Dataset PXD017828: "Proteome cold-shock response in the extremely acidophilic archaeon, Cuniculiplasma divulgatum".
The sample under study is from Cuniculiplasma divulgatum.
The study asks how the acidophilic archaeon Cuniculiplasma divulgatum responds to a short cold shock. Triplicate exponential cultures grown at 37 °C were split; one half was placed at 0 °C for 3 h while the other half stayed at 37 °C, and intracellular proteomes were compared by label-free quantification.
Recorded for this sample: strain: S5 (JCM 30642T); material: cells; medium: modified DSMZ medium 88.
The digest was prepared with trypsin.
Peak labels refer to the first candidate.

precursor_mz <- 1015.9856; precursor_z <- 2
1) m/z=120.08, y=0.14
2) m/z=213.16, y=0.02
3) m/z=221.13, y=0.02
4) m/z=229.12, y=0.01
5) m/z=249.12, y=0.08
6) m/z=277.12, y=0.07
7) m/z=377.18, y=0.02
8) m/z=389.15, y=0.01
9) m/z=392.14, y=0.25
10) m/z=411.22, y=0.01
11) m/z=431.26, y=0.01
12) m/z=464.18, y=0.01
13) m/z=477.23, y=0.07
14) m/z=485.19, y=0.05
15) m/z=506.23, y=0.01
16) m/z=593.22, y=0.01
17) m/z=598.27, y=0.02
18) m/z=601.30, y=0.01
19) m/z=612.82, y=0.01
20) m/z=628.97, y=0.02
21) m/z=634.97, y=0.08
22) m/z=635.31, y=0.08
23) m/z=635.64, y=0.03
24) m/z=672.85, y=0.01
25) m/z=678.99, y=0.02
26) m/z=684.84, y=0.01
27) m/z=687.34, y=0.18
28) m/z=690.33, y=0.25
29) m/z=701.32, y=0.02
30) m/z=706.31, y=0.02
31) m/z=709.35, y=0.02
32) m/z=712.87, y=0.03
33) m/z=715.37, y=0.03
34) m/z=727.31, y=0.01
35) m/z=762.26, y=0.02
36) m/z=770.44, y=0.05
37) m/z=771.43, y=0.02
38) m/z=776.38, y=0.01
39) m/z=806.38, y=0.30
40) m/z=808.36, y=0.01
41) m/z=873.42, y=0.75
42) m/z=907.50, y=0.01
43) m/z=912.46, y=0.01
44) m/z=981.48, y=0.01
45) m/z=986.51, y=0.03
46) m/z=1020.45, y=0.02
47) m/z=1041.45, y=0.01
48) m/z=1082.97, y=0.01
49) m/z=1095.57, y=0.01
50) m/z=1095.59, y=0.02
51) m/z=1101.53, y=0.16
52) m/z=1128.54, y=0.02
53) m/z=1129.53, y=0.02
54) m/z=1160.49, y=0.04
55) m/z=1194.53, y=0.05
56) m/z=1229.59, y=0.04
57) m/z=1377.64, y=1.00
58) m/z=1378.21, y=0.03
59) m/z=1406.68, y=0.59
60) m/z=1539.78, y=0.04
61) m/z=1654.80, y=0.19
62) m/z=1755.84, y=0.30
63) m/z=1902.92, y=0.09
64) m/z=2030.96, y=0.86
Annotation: 2030.96 [parent]; 1755.84 [y16]; 1654.80 [y15]; 1902.92 [y17]; 770.44 [y7]; 1539.78 [y14]; 712.87 [y13^2]; 377.18 [b4]; 431.26 [y4]; 612.82 [y11^2]; 907.50 [y8]; 1095.57 [y10]
Likeliest peptide: GAFTDDSLESTHPIEANVK
Certainty: very likely, 90%
Lower-ranked matches: n/a
Modified residues: none
Molecular formula: C87H135N23O33
Monoisotopic mass: 2029.9593 Da
Mass error: -1.3 ppm
Cleavages seen: 10 of 18
Neutral mass: 2029.957 Da
Order not fixed by the main ion series: G1-A2, S7-L8, S10-T11, P13-E15, A16-K19